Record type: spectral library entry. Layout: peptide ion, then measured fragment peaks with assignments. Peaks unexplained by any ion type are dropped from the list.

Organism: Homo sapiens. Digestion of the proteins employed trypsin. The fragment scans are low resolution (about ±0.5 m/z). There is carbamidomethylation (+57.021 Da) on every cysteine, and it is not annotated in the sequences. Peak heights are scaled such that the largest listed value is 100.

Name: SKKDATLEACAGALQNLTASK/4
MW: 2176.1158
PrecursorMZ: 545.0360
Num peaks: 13
147.2 39 y(1)
230.2 50 b(4)++
234.2 41 y(2)
406.4 84 y(4)
519.4 40 y(5)
552.7 42 b(10)++
617.0 39 b(12)++
633.4 98 y(6)
652.4 91 b(13)++
744.4 100 b(7)
745.4 41 b(7) 13C
761.4 77 y(7)
762.5 40 y(7) 13C
ID confidence: high

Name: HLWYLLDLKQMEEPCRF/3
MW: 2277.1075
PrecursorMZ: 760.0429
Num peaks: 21
159.0 23 Imm-W
223.2 85 a(2)
251.1 100 b(2)
437.2 27 b(3)
579.3 71 y(4)
600.3 36 b(4)
669.3 24 y(10)++
708.4 38 y(5)
713.4 39 b(5)
837.3 44 y(6)
838.3 24 y(6) 13C
941.5 58 b(7)
942.5 30 b(7) 13C
968.4 78 y(7)
969.3 38 y(7) 13C
1014.4 43 y(15)++
1054.6 29 b(8)
1079.4 30 y(8)-NH3
1096.4 97 y(8)
1097.4 46 y(8) 13C
1224.5 25 y(9)
ID confidence: high